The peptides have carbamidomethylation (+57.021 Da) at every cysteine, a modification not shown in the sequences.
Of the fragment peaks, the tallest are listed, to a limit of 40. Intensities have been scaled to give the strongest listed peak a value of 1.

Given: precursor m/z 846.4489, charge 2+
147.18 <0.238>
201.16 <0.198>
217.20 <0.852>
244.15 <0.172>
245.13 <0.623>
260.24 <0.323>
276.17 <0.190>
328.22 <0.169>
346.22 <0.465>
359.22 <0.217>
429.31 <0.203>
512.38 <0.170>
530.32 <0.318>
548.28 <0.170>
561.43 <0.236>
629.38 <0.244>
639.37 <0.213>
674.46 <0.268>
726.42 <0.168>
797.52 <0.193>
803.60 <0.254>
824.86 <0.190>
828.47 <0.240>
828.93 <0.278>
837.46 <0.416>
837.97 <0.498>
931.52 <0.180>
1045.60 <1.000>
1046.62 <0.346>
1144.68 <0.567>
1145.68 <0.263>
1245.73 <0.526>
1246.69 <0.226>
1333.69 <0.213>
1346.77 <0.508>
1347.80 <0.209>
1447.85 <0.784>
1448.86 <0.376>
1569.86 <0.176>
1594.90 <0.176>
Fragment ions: 147.18 is y1 | 260.24 is y2 | 359.22 is y3 | 561.43 is y5 | 674.46 is y6 | 803.60 is y7 | 931.52 is y8 | 1045.60 is y9 | 1144.68 is y10 | 1245.73 is y11 | 1346.77 is y12 | 1447.85 is y13 | 1594.90 is y14 | 245.13 is b2 | 346.22 is b3 | 548.28 is b5 | 1333.69 is b12 | 328.22 is b3-H2O | 429.31 is b4-H2O | 530.32 is b5-H2O | 629.38 is b6-H2O | 217.20 is a2 | 837.46 is p-H2O++ | 1046.62 is y9 13C | 1145.68 is y10 13C | 1246.69 is y11 13C | 1347.80 is y12 13C | 1448.86 is y13 13C
Possible sequences:
* PFTTTVNQELSDVLK	99%
Mods: none
Elemental formula: C75H122N18O26
Calculated monoisotopic mass: 1690.8778 Da
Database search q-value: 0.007
From protein: Short-chain dehydrogenase/reductase SDR (Nmar_1043, A9A3K7)

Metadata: The sample under study is from Nitrosopumilus maritimus SCM1. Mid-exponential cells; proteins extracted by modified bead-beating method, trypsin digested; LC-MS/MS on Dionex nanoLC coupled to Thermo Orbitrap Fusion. Recorded for this sample: strain: SCM1; material: whole cells; medium: trace metal clean medium with 1 mM ammonia. enzyme=trypsin. MS/MS acquired on Orbitrap Fusion. Expect fragment mass errors of up to 0.5 m/z.